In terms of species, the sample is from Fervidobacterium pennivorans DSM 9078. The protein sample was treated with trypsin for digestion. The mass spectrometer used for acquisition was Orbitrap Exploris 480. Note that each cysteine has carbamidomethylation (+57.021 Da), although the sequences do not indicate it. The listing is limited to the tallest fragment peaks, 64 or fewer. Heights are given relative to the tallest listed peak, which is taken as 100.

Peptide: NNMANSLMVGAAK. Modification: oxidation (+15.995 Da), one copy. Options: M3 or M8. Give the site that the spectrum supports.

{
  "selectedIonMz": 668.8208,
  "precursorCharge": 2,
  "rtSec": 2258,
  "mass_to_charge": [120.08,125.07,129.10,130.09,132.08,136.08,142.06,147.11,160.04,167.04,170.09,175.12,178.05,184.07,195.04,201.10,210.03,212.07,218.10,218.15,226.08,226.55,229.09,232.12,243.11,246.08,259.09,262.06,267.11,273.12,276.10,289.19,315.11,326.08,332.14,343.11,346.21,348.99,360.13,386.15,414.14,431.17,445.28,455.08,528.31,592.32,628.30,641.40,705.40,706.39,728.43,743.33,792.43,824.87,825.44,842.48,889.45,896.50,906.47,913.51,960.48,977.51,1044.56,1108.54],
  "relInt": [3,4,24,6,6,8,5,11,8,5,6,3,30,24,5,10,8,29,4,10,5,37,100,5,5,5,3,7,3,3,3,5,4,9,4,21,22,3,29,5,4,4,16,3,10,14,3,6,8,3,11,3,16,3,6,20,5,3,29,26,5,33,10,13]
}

Looking at b3 at 360.13, y9 at 906.47 and y10 at 977.51, the match is with M8, not with M3. The modification is on M8: NNMANSLM(ox)VGAAK.

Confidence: almost certain, 99%
Peak annotations: 129.10 (y1-H2O), 130.09 (y1-NH3), 147.11 (y1), 201.10 (a2), 212.07 (b2-NH3), 218.15 (y2), 229.09 (b2), 273.12 (internal ANS), 289.19 (y3), 332.14 (a3), 343.11 (b3-NH3), 346.21 (y4), 360.13 (b3), 414.14 (b4-NH3), 431.17 (b4), 445.28 (y5), 528.31 (y6-CH4SO), 592.32 (y6), 641.40 (y7-CH4SO), 705.40 (y7), 728.43 (y8-CH4SO), 792.43 (y8), 889.45 (y9-NH3), 906.47 (y9), 913.51 (y10-CH4SO), 960.48 (y10-NH3), 977.51 (y10), 1044.56 (y11-CH4SO), 1108.54 (y11)